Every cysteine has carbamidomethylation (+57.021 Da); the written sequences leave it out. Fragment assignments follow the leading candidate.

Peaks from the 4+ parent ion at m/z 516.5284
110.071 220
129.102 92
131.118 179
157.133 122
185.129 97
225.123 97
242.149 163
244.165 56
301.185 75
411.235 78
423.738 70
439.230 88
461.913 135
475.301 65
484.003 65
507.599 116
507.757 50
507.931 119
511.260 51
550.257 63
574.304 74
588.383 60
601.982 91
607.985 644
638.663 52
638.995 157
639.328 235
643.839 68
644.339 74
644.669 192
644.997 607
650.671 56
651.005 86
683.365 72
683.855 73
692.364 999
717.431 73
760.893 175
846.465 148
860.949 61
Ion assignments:
244.165: y2
301.185: y3
643.839: y11 2+
692.364: y12 2+
461.913: y12 3+
760.893: y13 2+
507.599: y13 3+
860.949: y15 2+
574.304: y15 3+
607.985: y16 3+
650.671: y17 3+
242.149: b2
129.102: y1-H2O
683.365: y12-H2O 2+
225.123: b2-NH3
683.855: b12-H2O 2+
439.230: TSLH internal
110.071: H immonium
507.931: y13 3+ isotope
644.339: y11 2+ isotope
651.005: y17 3+ isotope
What it could be:
1) LQTSLHPAHQDRLQHGPK (90%)
PTMs: none | Molecular formula: C89H143N31O26 | Theoretical neutral mass: 2062.0821 Da | Precursor error: +1.2 ppm | Share of listed intensity explained: 59% | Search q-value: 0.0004 | Protein match: Semenogelin-2 (SEMG2, Q02383) | Position in protein: 234-251 | Precursor neutral mass: 2062.084 Da

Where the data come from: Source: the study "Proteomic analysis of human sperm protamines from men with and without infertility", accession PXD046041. The sample derives from Homo sapiens. The sample: material: sperm; extract: acid-extracted protamines, gel bands of protamine 1 and 2. The protein sample was treated with trypsin for digestion. These spectra were measured on Orbitrap Fusion Lumos.